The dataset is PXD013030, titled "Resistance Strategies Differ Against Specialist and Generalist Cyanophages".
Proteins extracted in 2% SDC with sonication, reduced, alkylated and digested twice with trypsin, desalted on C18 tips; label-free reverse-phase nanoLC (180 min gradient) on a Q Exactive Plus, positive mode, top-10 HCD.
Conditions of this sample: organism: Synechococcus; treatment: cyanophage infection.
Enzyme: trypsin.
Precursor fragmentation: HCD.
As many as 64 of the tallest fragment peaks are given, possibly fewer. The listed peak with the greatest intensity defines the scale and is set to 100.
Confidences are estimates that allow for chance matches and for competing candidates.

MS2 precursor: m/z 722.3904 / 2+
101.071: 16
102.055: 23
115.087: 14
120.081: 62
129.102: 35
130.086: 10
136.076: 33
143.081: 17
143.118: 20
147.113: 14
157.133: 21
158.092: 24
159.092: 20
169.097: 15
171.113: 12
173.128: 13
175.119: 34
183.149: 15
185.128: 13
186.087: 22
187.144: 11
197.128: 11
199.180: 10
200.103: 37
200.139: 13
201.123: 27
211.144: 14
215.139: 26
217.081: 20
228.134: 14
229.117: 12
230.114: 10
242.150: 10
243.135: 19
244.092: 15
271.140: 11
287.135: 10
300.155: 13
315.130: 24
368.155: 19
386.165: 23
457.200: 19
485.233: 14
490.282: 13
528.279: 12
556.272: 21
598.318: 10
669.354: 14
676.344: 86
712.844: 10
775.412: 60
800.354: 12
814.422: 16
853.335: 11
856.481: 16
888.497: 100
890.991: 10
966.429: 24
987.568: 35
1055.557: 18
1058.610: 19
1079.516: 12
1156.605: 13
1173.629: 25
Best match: AAGADAVLVGEALMR (probable, 90%)
Modified residues: none; Calculated monoisotopic mass: 1442.7551 Da; Precursor error: +7.7 ppm; Matched intensity: 53%; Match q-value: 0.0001; Observed mass: 1442.766 Da
Peaks accounted for: 888.497 (y8) | 676.344 (y6) | 775.412 (y7) | 200.103 (b3) | 987.568 (y9) | 175.119 (y1) | 1173.629 (y11) | 315.130 (int. AGAD) | 158.092 (y1-NH3) | 102.055 (E immonium) | 386.165 (b5) | 556.272 (b7) | 157.133 (int. AL-CO) | 143.118 (int. AV-CO) | 368.155 (b5-H2O) | 1058.610 (y10) | 457.200 (b6) | 143.081 (b2) | 244.092 (int. GAD) | 115.087 (a2) | 669.354 (b8) | 490.282 (y4) | 185.128 (int. AL) | 1156.605 (y11-NH3) | 171.113 (int. AV) | 528.279 (a7) | 271.140 (b4)